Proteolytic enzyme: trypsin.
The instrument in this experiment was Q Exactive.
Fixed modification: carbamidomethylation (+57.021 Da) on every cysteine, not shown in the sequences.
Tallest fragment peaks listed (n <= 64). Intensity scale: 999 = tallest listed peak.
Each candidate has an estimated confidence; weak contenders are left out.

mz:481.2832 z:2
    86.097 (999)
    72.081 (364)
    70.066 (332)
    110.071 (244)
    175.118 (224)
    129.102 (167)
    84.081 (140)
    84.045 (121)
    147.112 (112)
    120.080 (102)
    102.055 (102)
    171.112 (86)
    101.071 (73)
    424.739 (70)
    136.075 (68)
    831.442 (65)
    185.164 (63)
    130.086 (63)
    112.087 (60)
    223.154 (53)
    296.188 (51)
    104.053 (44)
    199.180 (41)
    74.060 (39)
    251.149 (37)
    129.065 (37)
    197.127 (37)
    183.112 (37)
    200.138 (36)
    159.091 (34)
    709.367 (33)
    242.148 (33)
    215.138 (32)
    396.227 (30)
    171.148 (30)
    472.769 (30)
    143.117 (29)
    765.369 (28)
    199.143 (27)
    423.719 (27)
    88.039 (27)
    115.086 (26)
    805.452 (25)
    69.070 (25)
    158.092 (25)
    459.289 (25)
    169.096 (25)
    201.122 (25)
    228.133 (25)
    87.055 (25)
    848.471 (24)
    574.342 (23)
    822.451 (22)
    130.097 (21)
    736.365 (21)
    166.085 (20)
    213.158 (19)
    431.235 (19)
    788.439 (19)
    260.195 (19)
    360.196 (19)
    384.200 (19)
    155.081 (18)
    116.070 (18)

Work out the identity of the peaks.
y1 = 175.118; y4^2 = 296.188; y6^2 = 396.227; y7 = 848.471; y7^2 = 424.739; b2 = 171.112; b3 = 242.148; y1-NH3 = 158.092; y4-NH3 = 574.342; y7-NH3 = 831.442; a2 = 143.117; prec-NH3^2 = 472.769; Imm-E-H2O = 84.045; Imm-L/I = 86.097; Imm-E = 102.055; Imm-R-NH3 = 112.087; Imm-F = 120.080

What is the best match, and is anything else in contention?
#1 IGAEFLRR (confident, 98%)

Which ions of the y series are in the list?
y1, y4, y6 and y7.

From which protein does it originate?
Aspartate aminotransferase (GOT1, A0A671WT87), residues 116 to 123.